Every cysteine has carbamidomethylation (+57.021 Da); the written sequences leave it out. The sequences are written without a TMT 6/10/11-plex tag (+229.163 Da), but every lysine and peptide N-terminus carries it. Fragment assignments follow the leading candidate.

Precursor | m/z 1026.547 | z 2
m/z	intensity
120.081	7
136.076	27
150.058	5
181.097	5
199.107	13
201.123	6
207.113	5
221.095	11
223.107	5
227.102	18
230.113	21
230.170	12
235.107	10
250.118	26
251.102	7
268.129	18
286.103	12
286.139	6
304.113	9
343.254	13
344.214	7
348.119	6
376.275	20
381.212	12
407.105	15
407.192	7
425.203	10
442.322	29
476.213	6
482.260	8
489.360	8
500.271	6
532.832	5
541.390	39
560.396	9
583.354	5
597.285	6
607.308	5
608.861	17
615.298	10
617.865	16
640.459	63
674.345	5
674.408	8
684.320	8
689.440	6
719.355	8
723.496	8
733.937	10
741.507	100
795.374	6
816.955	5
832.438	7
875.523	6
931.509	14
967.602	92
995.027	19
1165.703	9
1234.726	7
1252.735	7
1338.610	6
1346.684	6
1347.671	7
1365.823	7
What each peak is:
150.058 → y1 +M
221.095 → y2 +A
343.254 → b1 +L
442.322 → b2 +V
541.390 → b3 +V
640.459 → b4 +V
741.507 → b5 +T
967.602 → b7 +PE
1165.703 → b9 +PT
1252.735 → b10 +S
1365.823 → b11 +L
723.496 → b5-H2O
1234.726 → b10-H2O
181.097 → internal TP-H2O
199.107 → internal TP
201.123 → internal VT
207.113 → internal YA-CO
223.107 → internal SY-CO
227.102 → internal PE
235.107 → internal YA
251.102 → internal SY
268.129 → internal PTS-H2O
286.103 → internal TDS-H2O
286.139 → internal PTS
304.113 → internal TDS
425.203 → internal TPEP
500.271 → internal PTSLT
615.298 → internal PTSLTD
136.076 → imm. Y
230.170 → tag ion
Ranked matches:
  LVVVTPEPTSLTDSYAM	99%
PTMs: only the fixed ones; Monoisotopic mass: 2051.0699 Da; Matched intensity: 64%; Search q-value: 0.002; Species: Oceanidesulfovibrio marinus; Precursor neutral mass: 2051.079 Da

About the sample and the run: The biological material was derived from Oceanidesulfovibrio marinus. Sample details: run type: fraction series; strain: CS1; material: cells. The sample was digested using trypsin. Instrument = Q Exactive Plus; fragmentation = HCD.